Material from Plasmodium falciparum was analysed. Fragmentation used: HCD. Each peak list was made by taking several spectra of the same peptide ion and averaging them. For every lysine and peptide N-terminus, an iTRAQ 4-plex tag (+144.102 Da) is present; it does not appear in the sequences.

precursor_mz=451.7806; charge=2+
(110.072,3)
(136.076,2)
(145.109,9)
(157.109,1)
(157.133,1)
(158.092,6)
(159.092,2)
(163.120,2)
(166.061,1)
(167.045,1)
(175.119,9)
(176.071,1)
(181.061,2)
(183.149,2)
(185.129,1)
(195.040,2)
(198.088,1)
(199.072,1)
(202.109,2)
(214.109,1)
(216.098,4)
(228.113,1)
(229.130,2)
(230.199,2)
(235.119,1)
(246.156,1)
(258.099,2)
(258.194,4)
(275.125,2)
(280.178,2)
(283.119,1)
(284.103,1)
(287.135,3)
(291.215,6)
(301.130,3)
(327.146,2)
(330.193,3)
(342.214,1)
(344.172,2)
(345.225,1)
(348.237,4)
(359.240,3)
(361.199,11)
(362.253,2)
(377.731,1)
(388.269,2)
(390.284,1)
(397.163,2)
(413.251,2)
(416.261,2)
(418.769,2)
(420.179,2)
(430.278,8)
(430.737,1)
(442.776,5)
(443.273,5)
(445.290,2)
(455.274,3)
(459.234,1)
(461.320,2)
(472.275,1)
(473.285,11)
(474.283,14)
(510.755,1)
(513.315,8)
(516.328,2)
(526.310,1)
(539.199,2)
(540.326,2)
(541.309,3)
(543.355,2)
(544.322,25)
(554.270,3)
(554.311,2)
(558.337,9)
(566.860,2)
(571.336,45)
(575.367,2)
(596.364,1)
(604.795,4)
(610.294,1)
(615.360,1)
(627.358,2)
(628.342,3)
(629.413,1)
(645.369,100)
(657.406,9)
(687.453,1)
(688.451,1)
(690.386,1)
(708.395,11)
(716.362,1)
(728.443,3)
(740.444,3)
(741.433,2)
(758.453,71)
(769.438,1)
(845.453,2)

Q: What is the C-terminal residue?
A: That is arginine (R).

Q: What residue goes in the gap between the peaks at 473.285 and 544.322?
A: The residue matching the gap of 71.037 is alanine (A), residue mass 71.037.

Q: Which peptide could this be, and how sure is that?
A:
* ISQALAR | very high

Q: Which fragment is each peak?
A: {"645.369": "y6", "544.322": "b4", "473.285": "b3", "145.109": "whole tag", "175.119": "y1", "657.406": "b5", "558.337": "y5", "430.278": "y4", "158.092": "y1-NH3", "443.273": "prec-NH3++", "442.776": "prec-H2O++", "216.098": "internal SQ", "258.194": "b1", "541.309": "y5-NH3", "359.240": "y3", "728.443": "b6", "287.135": "internal SQA", "628.342": "y6-NH3", "455.274": "b3-H2O", "627.358": "y6-H2O", "445.290": "a3", "230.199": "a1", "516.328": "a4", "413.251": "y4-NH3", "229.130": "y2-NH3", "345.225": "b2", "246.156": "y2", "342.214": "y3-NH3", "185.129": "internal AL", "198.088": "internal SQ-H2O", "157.133": "internal AL-CO", "526.310": "b4-H2O", "629.413": "a5", "157.109": "y1-H2O"}

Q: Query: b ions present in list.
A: b1, b2, b3, b4, b5 and b6.

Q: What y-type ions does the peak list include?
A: y1, y2, y3, y4, y5 and y6.

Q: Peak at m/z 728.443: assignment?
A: m/z 728.443 = b6; the first 6 residues (ISQALA), charge 1+.